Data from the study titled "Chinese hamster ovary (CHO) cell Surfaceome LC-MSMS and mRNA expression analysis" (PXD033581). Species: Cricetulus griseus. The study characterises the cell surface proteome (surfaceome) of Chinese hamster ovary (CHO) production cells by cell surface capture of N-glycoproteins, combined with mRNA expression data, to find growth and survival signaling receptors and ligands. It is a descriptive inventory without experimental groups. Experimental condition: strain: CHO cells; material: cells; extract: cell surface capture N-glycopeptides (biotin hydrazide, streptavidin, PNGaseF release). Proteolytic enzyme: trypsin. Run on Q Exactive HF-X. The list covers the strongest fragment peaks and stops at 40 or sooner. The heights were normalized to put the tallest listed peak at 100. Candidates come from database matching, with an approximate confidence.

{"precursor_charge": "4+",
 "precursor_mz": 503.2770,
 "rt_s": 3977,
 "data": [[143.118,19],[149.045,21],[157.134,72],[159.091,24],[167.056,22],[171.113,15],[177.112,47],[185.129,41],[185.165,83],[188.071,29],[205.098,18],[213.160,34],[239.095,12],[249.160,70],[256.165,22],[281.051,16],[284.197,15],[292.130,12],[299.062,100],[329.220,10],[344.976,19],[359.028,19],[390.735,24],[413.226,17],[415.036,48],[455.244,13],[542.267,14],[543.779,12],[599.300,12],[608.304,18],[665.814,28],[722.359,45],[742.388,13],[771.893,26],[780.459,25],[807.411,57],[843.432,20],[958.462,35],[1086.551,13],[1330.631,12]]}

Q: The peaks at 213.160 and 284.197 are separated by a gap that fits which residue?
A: It works out to 71.037, which fits alanine (A) (residue mass 71.037).

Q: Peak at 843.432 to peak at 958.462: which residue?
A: Gap of 115.030 observed, consistent with residue mass 115.027 for asparagine (N) with deamidation.

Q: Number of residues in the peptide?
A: Residues: 18.

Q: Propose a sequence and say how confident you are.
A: LVAIAVIDEKN[+0.9840]TSLEHTR
Estimated probability: 0.99

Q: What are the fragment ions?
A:
185.165	a2+
213.160	b2+
256.165	internal-AIA
284.197	b3+
413.226	y3+
542.267	y4+
543.779	y9++
599.300	y10-H2O++
608.304	y10++
665.814	y11++
722.359	y12++
742.388	y6+
771.893	y13++
807.411	y14++
843.432	y7+
958.462	y8+
1086.551	y9+
1330.631	y11+

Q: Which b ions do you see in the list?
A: b2 and b3.